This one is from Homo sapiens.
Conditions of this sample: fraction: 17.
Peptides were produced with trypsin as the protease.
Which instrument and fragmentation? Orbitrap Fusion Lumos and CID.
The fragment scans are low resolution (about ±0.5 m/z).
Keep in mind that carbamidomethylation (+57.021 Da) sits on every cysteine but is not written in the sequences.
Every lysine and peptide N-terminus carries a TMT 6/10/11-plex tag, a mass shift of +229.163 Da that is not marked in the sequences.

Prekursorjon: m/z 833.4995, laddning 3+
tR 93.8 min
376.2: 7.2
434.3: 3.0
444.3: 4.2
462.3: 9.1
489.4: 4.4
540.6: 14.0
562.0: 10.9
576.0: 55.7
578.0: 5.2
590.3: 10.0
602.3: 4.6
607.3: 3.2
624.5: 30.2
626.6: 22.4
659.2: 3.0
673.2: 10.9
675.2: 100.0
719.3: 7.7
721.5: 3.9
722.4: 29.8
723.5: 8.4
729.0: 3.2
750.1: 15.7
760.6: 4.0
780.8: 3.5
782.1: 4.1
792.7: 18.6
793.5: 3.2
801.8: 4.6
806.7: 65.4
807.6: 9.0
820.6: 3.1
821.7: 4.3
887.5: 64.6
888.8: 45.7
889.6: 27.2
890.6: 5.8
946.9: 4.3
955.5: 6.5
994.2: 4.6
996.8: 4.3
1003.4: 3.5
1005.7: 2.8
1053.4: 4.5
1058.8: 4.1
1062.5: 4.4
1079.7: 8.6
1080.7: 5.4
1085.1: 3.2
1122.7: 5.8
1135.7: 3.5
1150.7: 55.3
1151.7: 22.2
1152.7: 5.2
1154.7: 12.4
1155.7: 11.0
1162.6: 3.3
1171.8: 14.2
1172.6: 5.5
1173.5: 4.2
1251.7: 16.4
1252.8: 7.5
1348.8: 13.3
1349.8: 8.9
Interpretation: TYLDKAPPPGLPAETIK, probability 0.99
Formula: C108[13C]12H195N22[15N]3O31; Theoretical neutral mass: 2497.4764 Da; Mass error: +0.1 ppm; Bond coverage: 13 of 16; Protein match: Cyclin-dependent kinase 4 (CDK4, P11802); Location: 102-118; Protein's organism: Homo sapiens; Observed mass: 2497.477 Da
What each peak is:
376.2: 7.2 y(1)
434.3: 3.0 n/a
444.3: 4.2 y(6)++
462.3: 9.1 n/a
489.4: 4.4 y(2)
540.6: 14.0 b(5)++
562.0: 10.9 n/a
576.0: 55.7 b(6)++
578.0: 5.2 y(9)++
590.3: 10.0 y(3)
602.3: 4.6 n/a
607.3: 3.2 b(3)
624.5: 30.2 b(7)++
626.6: 22.4 y(10)++
659.2: 3.0 n/a
673.2: 10.9 b(8)++
675.2: 100.0 y(11)++
719.3: 7.7 y(4)
721.5: 3.9 b(9)++
722.4: 29.8 b(4)
723.5: 8.4 b(4) isotope
729.0: 3.2 n/a
750.1: 15.7 b(10)++
760.6: 4.0 n/a
780.8: 3.5 n/a
782.1: 4.1 n/a
792.7: 18.6 n/a
793.5: 3.2 n/a
801.8: 4.6 n/a
806.7: 65.4 b(11)++
807.6: 9.0 n/a
820.6: 3.1 n/a
821.7: 4.3 n/a
887.5: 64.6 y(6)
888.8: 45.7 y(13)++
889.6: 27.2 n/a
890.6: 5.8 n/a
946.9: 4.3 n/a
955.5: 6.5 n/a
994.2: 4.6 n/a
996.8: 4.3 n/a
1003.4: 3.5 n/a
1005.7: 2.8 b(15)++
1053.4: 4.5 n/a
1058.8: 4.1 n/a
1062.5: 4.4 n/a
1079.7: 8.6 b(5)
1080.7: 5.4 b(5) isotope
1085.1: 3.2 n/a
1122.7: 5.8 a(6)
1135.7: 3.5 n/a
1150.7: 55.3 b(6)
1151.7: 22.2 b(6) isotope
1152.7: 5.2 n/a
1154.7: 12.4 y(9)
1155.7: 11.0 y(9) isotope
1162.6: 3.3 n/a
1171.8: 14.2 n/a
1172.6: 5.5 n/a
1173.5: 4.2 n/a
1251.7: 16.4 y(10)
1252.8: 7.5 y(10) isotope
1348.8: 13.3 y(11)
1349.8: 8.9 y(11) isotope